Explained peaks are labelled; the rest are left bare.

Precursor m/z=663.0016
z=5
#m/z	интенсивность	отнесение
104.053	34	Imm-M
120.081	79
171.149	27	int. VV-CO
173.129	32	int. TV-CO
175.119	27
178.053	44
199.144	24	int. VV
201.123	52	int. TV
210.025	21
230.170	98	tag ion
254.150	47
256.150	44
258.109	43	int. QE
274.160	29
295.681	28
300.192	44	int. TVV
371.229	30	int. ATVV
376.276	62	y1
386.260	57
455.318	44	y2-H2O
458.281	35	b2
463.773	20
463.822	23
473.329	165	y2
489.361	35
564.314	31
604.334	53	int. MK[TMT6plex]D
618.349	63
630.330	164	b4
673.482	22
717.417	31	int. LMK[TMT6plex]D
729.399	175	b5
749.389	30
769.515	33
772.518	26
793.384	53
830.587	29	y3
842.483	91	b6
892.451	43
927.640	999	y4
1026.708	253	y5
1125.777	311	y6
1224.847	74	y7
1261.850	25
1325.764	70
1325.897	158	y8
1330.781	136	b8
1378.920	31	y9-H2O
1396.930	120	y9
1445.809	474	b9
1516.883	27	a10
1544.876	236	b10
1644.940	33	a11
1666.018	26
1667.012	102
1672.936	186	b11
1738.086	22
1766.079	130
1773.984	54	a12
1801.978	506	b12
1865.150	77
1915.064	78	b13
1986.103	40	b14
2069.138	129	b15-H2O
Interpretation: [TMT6plex]-LDGDVLMK[TMT6plex]DVQEIATVVVPK[TMT6plex]PK[TMT6plex]
Probability: 99%
PTMs: a TMT 6/10/11-plex tag on the N-terminus, a TMT 6/10/11-plex tag on K8, a TMT 6/10/11-plex tag on K20 and a TMT 6/10/11-plex tag on K22; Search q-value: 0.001; Protein's organism: Homo sapiens; Neutral mass: 3309.972 Da

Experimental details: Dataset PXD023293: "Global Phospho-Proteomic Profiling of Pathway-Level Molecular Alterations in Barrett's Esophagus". The sample was sourced from Homo sapiens. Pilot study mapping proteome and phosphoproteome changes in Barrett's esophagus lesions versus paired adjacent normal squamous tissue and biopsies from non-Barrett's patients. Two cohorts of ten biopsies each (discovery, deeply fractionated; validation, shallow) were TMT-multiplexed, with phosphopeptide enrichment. Recorded for this sample: material: esophageal biopsy; multiplexed: Barrett's esophagus, paired adjacent normal and non-Barrett's control biopsies. Enzymatic digestion was performed using trypsin. Recorded on Q Exactive HF-X. Peaks come from MaxQuant's processed lists, in which most multiply charged fragments are given as 1+.